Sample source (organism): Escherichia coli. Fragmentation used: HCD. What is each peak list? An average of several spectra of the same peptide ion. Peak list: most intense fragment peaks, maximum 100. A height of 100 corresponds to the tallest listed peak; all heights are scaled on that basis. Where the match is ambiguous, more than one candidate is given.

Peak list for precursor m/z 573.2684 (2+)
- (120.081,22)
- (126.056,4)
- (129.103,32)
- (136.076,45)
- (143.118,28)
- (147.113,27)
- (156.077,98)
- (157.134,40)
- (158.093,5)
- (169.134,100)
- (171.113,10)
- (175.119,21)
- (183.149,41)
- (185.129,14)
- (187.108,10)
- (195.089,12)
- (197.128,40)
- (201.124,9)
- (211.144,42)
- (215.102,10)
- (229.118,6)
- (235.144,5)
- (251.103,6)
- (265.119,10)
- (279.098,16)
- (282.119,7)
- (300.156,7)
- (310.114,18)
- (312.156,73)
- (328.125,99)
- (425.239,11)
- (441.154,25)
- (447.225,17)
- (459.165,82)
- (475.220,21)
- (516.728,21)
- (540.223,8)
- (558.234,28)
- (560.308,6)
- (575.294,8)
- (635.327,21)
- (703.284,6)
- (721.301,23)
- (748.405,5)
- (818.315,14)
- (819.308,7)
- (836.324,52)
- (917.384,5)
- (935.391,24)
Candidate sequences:
1. LPVDYVMN[+0.9840]GH, probability 99%
Calculated mass: 1144.5223 Da
Cleavages seen: 8 of 9
Order not fixed by the main ion series: N8-G9
Annotated peaks:
ion	m/z
int(PV-CO)	169.134
y3	328.125
y1	156.077
y4	459.165
int(PVD)	312.156
y7	836.324
imm. Y	136.076
b2	211.144
a2	183.149
int(PV)	197.128
y5	558.234
y4-H2O	441.154
y8	935.391
y6	721.301
int(PVDY)	475.220
y9++	516.728
y3-H2O	310.114
int(DY)	279.098
y7-H2O	818.315
y2-H2O	195.089
b4	425.239
int(VD-CO)	187.108
int(VD)	215.102
y7-H2O M+1	819.308
int(DY-CO)	251.103
y8-H2O	917.384